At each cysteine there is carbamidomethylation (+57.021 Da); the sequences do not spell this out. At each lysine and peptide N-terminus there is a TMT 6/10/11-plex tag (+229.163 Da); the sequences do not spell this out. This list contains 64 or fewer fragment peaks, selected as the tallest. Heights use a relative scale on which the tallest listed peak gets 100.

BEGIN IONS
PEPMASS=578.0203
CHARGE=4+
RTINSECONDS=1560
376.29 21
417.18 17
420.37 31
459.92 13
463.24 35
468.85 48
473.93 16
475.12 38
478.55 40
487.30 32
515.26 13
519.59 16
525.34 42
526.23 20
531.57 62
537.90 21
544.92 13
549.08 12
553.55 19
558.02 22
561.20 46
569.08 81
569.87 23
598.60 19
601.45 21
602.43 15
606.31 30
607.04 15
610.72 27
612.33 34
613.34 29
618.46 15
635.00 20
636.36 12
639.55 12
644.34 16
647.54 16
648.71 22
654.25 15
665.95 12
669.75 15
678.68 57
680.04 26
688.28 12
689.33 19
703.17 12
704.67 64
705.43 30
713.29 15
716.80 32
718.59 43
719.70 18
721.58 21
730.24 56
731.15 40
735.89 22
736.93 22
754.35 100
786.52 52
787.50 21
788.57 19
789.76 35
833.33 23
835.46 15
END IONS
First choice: HYAHTDCPGHADY(+79.97)VK (confidence 99%)
Elemental formula: C93[13C]8H148N25[15N]2O31PS | Calculated monoisotopic mass: 2308.0502 Da | Precursor mass error: +0.8 ppm | Share of listed intensity explained: 23% | Backbone bonds with an ion: 11 of 14 | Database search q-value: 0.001 | Taxon: Homo sapiens | Precursor neutral mass: 2308.052 Da | Order not shown by the fragments: H1-A3, H10-A11
Marked peaks:
m/z 376.29: y1 +K
m/z 475.12: y2 +V
m/z 718.59: y3 +Y(+79.97)
m/z 833.33: y4 +D
m/z 598.60: y8++
m/z 678.68: y9++ +C
m/z 735.89: y10++ +D
m/z 786.52: y11++ +T
m/z 601.45: b3 +HYA
m/z 420.37: b5++ +HT
m/z 558.02: b7++ +DC
m/z 606.31: b8++ +P
m/z 635.00: b9++ +G
m/z 719.70: y3 isotope

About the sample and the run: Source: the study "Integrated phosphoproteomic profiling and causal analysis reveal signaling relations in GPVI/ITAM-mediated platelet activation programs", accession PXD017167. The sample derives from Homo sapiens. Conditions of this sample: material: washed platelets; clinical group: healthy; extract: phosphotyrosine immunoaffinity enriched peptides. The protease used was trypsin. Run on Orbitrap Fusion ETD, fragmented with CID. Fragment tolerance: 0.5 m/z.